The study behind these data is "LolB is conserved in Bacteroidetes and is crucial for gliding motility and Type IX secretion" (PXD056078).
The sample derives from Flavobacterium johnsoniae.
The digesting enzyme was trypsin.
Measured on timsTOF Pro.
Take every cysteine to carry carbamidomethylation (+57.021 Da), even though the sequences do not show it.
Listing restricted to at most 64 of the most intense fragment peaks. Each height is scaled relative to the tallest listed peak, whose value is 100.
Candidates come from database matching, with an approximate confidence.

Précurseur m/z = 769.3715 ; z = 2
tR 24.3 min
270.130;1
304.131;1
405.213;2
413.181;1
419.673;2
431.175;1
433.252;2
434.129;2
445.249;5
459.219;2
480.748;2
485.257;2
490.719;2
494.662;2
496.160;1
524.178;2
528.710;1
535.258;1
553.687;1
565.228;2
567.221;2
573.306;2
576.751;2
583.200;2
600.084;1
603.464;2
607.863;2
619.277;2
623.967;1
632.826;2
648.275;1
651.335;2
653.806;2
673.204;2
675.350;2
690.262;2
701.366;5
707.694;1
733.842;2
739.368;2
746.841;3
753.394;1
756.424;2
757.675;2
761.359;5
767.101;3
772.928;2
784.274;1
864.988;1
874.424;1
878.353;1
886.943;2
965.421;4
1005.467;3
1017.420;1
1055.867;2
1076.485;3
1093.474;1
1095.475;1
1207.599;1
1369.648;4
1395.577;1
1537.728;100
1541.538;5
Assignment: APYLQQATMESNGK, 65%
Peak labels:
270.130;1 [?]
304.131;1 [?]
405.213;2 [y4]
413.181;1 [?]
419.673;2 [?]
431.175;1 [?]
433.252;2 [?]
434.129;2 [?]
445.249;5 [b4]
459.219;2 [?]
480.748;2 [?]
485.257;2 [?]
490.719;2 [?]
494.662;2 [?]
496.160;1 [?]
524.178;2 [?]
528.710;1 [?]
535.258;1 [?]
553.687;1 [?]
565.228;2 [?]
567.221;2 [?]
573.306;2 [b5]
576.751;2 [?]
583.200;2 [?]
600.084;1 [?]
603.464;2 [?]
607.863;2 [?]
619.277;2 [?]
623.967;1 [?]
632.826;2 [?]
648.275;1 [y6-NH3]
651.335;2 [?]
653.806;2 [?]
673.204;2 [?]
675.350;2 [?]
690.262;2 [?]
701.366;5 [b6]
707.694;1 [?]
733.842;2 [y13²⁺]
739.368;2 [?]
746.841;3 [?]
753.394;1 [?]
756.424;2 [?]
757.675;2 [?]
761.359;5 [?]
767.101;3 [?]
772.928;2 [?]
784.274;1 [?]
864.988;1 [?]
874.424;1 [?]
878.353;1 [?]
886.943;2 [?]
965.421;4 [y9]
1005.467;3 [?]
1017.420;1 [?]
1055.867;2 [?]
1076.485;3 [y10-NH3]
1093.474;1 [y10]
1095.475;1 [?]
1207.599;1 [?]
1369.648;4 [y12]
1395.577;1 [?]
1537.728;100 [?]
1541.538;5 [?]